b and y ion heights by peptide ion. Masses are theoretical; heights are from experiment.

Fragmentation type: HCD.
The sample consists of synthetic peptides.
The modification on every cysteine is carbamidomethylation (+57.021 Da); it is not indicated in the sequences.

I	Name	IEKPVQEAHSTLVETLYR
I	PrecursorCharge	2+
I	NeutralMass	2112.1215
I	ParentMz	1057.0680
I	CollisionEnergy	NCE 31
mz  norm. int.  assignment
175.12  14  y1
552.31  17  y4
681.36  10  y5
773.90  6  y13++
780.43  10  y6
823.43  7  y14++
871.96  100  y15++
936.00  48  y16++
994.56  16  y8
1000.53  8  y17++
1032.55  6  b9
1081.59  41  y9
1218.65  44  y10
1289.68  38  y11
1418.73  27  y12
1546.79  17  y13
1645.85  7  y14
1742.91  31  y15
//

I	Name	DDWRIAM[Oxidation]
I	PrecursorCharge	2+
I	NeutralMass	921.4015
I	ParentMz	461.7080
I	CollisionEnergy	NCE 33
mz  norm. int.  assignment
166.05  100  y1
231.06  18  b2
237.09  41  y2
287.12  2  b4++
346.68  4  y5++
350.17  7  y3
506.28  57  y4
573.24  70  b4
686.33  24  b5
692.35  73  y5
757.36  28  b6
//

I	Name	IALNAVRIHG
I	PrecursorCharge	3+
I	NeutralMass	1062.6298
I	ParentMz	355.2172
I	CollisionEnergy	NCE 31
mz  norm. int.  assignment
185.13  26  b2
213.10  18  y2
326.18  4  y3
326.70  4  y6++
383.72  27  y7++
440.26  19  y8++
475.78  14  y9++
482.28  13  y4
483.29  4  b5
581.35  27  y5
582.36  7  b6
652.39  48  y6
738.46  5  b7
766.43  100  y7
879.52  3  y8
//

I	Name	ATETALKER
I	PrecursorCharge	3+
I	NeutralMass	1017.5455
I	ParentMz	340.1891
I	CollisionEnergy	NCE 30
mz  norm. int.  assignment
173.09  23  b2
175.12  39  y1
216.63  5  y3++
273.17  18  y4++
302.13  4  b3
304.16  36  y2
308.69  22  y5++
359.22  54  y6++
423.74  22  y7++
432.26  93  y3
474.26  15  y8++
545.34  81  y4
616.38  87  y5
717.43  100  y6
846.47  10  y7
//

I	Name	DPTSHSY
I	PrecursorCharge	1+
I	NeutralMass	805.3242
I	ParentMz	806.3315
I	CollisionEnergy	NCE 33
mz  norm. int.  assignment
213.09  4  b2
269.11  8  y2
314.13  10  b3
401.17  8  b4
406.17  80  y3
493.20  35  y4
538.23  36  b5
594.25  17  y5
625.26  32  b6
691.30  100  y6
//

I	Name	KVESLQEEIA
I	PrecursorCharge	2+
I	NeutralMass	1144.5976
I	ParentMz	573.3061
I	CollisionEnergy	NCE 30
mz  norm. int.  assignment
203.14  34  y2
228.17  3  b2
332.18  2  y3
343.20  10  b6++
357.21  17  b3
407.72  19  b7++
444.25  4  b4
461.22  1  y4
472.24  12  b8++
528.78  3  b9++
557.33  25  b5
589.28  2  y5
685.39  31  b6
814.43  40  b7
943.47  100  b8
1056.56  4  b9
//

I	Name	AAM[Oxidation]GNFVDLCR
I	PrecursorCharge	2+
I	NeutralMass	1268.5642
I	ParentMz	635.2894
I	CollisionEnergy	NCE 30
mz  norm. int.  assignment
143.08  11  b2
175.12  10  y1
290.12  16  b3
335.15  16  y2
347.14  5  b4
448.23  35  y3
461.18  5  b5
563.26  70  y4
564.25  25  y9++
599.77  4  y10++
608.25  7  b6
662.33  70  y5
707.32  2  b7
809.40  60  y6
923.44  27  y7
980.46  100  y8
1127.50  7  y9
//